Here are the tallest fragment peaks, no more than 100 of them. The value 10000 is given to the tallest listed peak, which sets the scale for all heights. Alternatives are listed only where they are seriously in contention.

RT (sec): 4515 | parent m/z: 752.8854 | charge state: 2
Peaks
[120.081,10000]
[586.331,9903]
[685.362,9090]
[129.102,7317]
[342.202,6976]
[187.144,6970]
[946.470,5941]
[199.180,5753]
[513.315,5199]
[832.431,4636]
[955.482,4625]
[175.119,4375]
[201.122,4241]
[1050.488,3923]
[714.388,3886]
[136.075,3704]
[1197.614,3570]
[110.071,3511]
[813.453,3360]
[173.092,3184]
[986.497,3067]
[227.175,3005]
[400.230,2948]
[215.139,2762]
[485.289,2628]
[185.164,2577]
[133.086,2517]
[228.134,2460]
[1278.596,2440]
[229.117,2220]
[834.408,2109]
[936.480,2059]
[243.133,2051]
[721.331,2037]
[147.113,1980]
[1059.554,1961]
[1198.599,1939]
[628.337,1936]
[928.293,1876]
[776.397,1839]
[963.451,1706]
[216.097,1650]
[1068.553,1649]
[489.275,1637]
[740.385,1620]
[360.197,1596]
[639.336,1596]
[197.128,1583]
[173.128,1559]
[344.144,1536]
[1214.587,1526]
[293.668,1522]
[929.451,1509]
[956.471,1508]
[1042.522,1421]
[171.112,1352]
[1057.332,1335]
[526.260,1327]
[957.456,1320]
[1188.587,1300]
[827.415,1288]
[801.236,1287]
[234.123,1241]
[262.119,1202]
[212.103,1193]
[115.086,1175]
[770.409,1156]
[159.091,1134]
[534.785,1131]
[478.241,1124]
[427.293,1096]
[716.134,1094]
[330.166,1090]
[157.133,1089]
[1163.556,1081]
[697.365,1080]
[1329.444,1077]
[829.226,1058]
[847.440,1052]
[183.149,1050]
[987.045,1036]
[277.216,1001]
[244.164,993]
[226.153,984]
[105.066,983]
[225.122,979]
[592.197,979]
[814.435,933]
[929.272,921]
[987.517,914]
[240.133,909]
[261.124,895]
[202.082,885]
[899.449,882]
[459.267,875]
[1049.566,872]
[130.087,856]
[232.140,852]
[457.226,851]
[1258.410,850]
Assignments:
- 175.12: y1
- 232.14: y2
- 360.20: y4
- 459.27: y5
- 721.33: y7
- 834.41: y8
- 963.45: y9
- 1050.49: y10
- 1163.56: y11
- 1278.60: y12
- 227.18: b2
- 342.20: b3
- 770.41: y8-CH4SO
- 199.18: a2
Putative IDs:
1) LLDISELDM[Oxidation]VGAGR (near certain)
Chemical formula: C63H109N17O23S; Error: -2.7 ppm; Matched intensity: 17%; Cleavages seen: 10 of 13; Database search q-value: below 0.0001; Source protein: Negative elongation factor A (NELFA, Q9H3P2); Residues: 256-269; Neutral mass: 1503.756 Da; Order taken from the database: D8-M9, G11-A12

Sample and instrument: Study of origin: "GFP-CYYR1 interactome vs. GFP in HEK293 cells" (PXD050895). The specimen is from Homo sapiens. Sample details: strain: HEK293; material: cell lysate; extract: GFP-Trap affinity pull-down. Enzymatic digestion was performed using trypsin. Instrument: Q Exactive HF-X; fragmentation: HCD.